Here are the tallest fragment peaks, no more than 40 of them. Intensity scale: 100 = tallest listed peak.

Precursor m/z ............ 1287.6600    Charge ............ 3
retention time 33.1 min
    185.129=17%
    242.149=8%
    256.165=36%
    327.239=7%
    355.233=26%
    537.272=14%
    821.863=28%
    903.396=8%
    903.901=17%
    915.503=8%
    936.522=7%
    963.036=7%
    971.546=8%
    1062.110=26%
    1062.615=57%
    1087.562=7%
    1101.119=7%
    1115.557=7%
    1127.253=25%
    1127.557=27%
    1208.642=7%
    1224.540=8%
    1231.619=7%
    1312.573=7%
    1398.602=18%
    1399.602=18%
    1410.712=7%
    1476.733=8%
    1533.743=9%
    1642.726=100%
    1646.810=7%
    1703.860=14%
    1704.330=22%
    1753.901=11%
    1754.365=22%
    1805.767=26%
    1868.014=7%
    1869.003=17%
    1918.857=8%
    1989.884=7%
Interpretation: LAAVVNNLNTGQVLHVVQALYPFSSSNDEELNFEK isolated at M+1
Confidence: 0.35
Lower-ranked matches: LAAVVNNLNTGQ(deam)VLHVVQALYPFSSSNDEELNFEK - 0.15; LAAVVNNLNTGQVLHVVQ(deam)ALYPFSSSNDEELNFEK - 0.15; LAAVVN(deam)NLNTGQVLHVVQALYPFSSSNDEELNFEK - 0.10
Measured neutral mass: 3859.958 Da (M+1 peak)
Fragment annotation for the first candidate: y14 at 1642.726 | b3 at 256.165 | y14++ at 821.863 | b4 at 355.233 | y15 at 1805.767 | y12 iso1 at 1399.602 | y12 at 1398.602 | b2 at 185.129 | y15++ iso1 at 903.901 | y4 at 537.272 | y10 at 1224.540 | b19++ at 971.546 | y16 at 1918.857 | internal-AAV at 242.149 | y15++ at 903.396 | b19-NH3++ at 963.036 | y29++ at 1646.810 | a4 at 327.239 | b21-NH3++ at 1101.119 | y17 at 1989.884

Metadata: This sample is of Homo sapiens origin. Sample conditions: run type: fraction series; strain: HEK293; material: cells; fraction: 07. Digestion protease: trypsin. The method of fragmentation was HCD.